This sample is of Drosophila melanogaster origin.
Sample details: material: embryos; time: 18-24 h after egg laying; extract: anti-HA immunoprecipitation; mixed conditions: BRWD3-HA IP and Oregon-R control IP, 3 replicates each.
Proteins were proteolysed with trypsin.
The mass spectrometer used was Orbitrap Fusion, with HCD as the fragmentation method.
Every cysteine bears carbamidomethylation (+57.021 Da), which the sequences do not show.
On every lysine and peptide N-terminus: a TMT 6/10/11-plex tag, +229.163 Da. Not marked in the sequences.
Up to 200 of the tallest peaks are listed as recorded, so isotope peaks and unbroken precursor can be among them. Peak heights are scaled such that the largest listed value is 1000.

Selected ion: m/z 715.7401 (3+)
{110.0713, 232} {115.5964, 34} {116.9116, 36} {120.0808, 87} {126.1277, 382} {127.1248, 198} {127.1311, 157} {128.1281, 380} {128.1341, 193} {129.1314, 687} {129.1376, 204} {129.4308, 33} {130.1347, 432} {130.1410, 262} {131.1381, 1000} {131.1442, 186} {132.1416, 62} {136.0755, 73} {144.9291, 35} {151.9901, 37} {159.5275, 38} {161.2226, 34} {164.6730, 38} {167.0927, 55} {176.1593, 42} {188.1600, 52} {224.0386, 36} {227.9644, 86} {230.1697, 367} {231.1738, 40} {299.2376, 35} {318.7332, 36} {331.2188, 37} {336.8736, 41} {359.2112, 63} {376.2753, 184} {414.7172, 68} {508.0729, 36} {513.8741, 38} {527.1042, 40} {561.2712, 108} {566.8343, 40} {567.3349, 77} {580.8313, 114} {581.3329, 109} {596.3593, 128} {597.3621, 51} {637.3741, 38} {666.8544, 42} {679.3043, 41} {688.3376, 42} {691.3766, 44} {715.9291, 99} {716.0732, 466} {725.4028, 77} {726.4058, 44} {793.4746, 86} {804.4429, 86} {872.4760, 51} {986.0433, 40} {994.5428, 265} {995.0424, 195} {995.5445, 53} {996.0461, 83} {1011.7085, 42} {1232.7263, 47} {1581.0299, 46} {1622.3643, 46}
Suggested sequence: ESDKLELFEGYK 99%
Mods: only the fixed ones
Elemental formula: C90[13C]12H160N17[15N]3O29
Error: +0.5 ppm
Intensity explained: 66%
Backbone bonds with an ion: 7 of 11
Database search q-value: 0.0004
Ions assigned: 120.0808 immonium F, 126.1277 reporter ion, 127.1248 reporter ion, 127.1311 reporter ion, 128.1281 reporter ion, 128.1341 reporter ion, 129.1314 reporter ion, 129.1376 reporter ion, 130.1347 reporter ion, 130.1410 reporter ion, 131.1381 reporter ion, 131.1442 reporter ion, 132.1416 reporter ion 13C, 136.0755 immonium Y, 230.1697 cleaved tag, 231.1738 cleaved tag 13C, 331.2188 a1, 359.2112 b1, 376.2753 y1, 561.2712 b3, 580.8313 b6²⁺, 581.3329 b6²⁺ 13C, 596.3593 y3, 597.3621 y3 13C, 637.3741 b7²⁺, 725.4028 y4, 726.4058 y4 13C, 872.4760 y5